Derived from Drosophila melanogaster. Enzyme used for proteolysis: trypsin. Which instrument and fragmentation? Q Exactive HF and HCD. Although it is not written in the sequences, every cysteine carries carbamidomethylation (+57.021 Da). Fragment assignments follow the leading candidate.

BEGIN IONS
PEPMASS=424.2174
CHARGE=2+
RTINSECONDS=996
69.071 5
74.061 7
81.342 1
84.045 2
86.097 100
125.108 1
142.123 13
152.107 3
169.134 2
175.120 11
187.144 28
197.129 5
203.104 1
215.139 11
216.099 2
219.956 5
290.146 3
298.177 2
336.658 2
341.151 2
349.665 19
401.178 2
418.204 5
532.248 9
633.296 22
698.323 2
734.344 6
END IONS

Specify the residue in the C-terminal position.
R = arginine.

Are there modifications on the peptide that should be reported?
No, none.

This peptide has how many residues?
Peptide length = 7 residues.

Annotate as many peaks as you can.
86.097 [imm. L/I], 187.144 [a(2)], 633.296 [y(5)], 215.139 [b(2)], 175.120 [y(1)], 532.248 [y(4)], 74.061 [imm. T], 734.344 [y(6)], 197.129 [b(2)-H2O], 418.204 [y(3)], 290.146 [y(2)], 84.045 [imm. Q-NH3], 216.099 [internal-TN], 401.178 [y(3)-NH3], 298.177 [b(3)-H2O], 203.104 [internal-TT]

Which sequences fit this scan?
{"ITTNQDR": "very high"}